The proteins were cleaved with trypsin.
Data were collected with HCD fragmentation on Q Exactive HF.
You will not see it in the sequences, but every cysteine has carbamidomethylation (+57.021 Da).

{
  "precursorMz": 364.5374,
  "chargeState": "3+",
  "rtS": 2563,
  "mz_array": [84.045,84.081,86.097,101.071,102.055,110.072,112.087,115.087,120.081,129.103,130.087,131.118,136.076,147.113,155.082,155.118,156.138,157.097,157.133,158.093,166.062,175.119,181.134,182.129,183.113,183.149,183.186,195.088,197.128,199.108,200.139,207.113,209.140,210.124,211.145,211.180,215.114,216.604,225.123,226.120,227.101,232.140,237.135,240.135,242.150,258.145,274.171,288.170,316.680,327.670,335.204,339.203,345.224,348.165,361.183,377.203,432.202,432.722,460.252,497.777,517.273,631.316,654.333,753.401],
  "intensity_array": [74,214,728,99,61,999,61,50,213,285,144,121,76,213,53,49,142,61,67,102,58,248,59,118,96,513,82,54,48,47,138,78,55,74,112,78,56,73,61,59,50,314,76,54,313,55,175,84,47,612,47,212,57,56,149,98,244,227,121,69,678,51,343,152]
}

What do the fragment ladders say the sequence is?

The uncharged mass of the precursor at m/z 364.5374 (3+) is 1090.590 Da.

y-ion ladder, read starting at the C-terminus, from H2O plus a proton (19.018):
y1 175.119: +156.101 = R
y2 232.140: +57.021 = G
y3 361.183: +129.043 = E
y4 460.252: +99.069 = V
y5 517.273: +57.021 = G
y6 654.333: +137.060 = H
y7 753.401: +99.068 = V
Spacing between the final y ion and MH+: 338.20 = residues left unassigned

In the b series, reading runs from the N-terminus and begins at a proton (1.007):
b2 211.145: +210.138 = maybe L/I + P; order not shown
b3 339.203: +128.058 = Q

Reading, N- to C-terminus: [210.138 Da]QVHGVEGR (unresolved stretches are given as masses).

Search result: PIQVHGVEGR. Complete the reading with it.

PI accounts for the 210.138 gap (calc. 210.137).
Its calculated mass is 1090.588 Da, and the precursor gives 1090.590.

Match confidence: secure
Explained peaks: y1 = 175.12; y2 = 232.14; y3 = 361.18; y4 = 460.25; y5 = 517.27; y6 = 654.33; y6^2 = 327.67; y7 = 753.40; y7^2 = 377.20; y9^2 = 497.78; b2 = 211.15; b3 = 339.20; b5^2 = 288.17; b6^2 = 316.68; y1-NH3 = 158.09; y2-NH3 = 215.11; y8-NH3^2 = 432.72; a2 = 183.15; internal-GV-CO = 129.10; internal-GV = 157.10; internal-HG = 195.09; internal-VH-CO = 209.14; internal-VH = 237.14; internal-IQ = 242.15; immonium E-H2O = 84.05; immonium L/I = 86.10; immonium Q = 101.07; immonium E = 102.06; immonium H = 110.07; immonium R-NH3 = 112.09